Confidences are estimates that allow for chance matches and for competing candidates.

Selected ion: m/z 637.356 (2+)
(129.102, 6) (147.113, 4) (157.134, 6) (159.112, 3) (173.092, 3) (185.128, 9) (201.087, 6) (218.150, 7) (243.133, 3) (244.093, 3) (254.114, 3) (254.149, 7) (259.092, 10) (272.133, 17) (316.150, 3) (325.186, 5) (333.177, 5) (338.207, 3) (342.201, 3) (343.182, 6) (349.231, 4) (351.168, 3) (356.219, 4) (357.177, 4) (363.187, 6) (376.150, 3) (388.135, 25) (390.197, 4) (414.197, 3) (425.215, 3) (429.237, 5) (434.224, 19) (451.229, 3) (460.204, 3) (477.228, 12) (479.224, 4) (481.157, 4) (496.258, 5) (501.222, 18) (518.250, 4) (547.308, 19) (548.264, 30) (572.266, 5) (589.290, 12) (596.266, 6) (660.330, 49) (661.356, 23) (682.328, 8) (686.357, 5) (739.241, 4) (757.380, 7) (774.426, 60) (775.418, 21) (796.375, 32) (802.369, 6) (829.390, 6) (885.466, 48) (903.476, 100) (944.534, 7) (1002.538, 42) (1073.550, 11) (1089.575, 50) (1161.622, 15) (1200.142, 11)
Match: IASVELLANSEK, near certain, 99%
Calculated mass: 1272.6925 Da
Intensity explained: 51%
Cleavages seen: 9 of 11
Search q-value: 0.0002
From protein: tRNA-binding domain-containing protein (CHLRE_07g326950v5, A0A2K3DJL0)
Protein positions: 96-107
Measured neutral mass: 1272.697 Da
Interpreted peaks: 903.476 -> y8+ | 774.426 -> y7+ | 1089.575 -> y10+ | 885.466 -> y8-H2O+ | 1002.538 -> y9+ | 548.264 -> y5+ | 661.356 -> y6+ | 477.228 -> y4+ | 185.128 -> b2+ | 254.149 -> b3-H2O+ | 157.134 -> a2+ | 129.102 -> y1-H2O+ | 363.187 -> y3+ | 147.113 -> y1+ | 356.219 -> internal ELL | 460.204 -> y4-NH3+ | 316.150 -> internal SVE | 243.133 -> internal EL | 342.201 -> internal VEL | 338.207 -> internal ELL-H2O
Probable co-eluting peptide: EAAVQDIITDAK (2+), giving 201.087 -> b2+ | 218.150 -> y2+ | 333.177 -> y3+ | 434.224 -> y4+ | 547.308 -> y5+ | 775.418 -> y7+

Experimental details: The sample was taken from Chlamydomonas reinhardtii. The sample: material: cells, membrane-enriched pellet; treatment: UV-B; time: 16 h; medium: High Salt Medium. The proteins were cleaved with trypsin. Measurements were performed with Q Exactive HF as the instrument.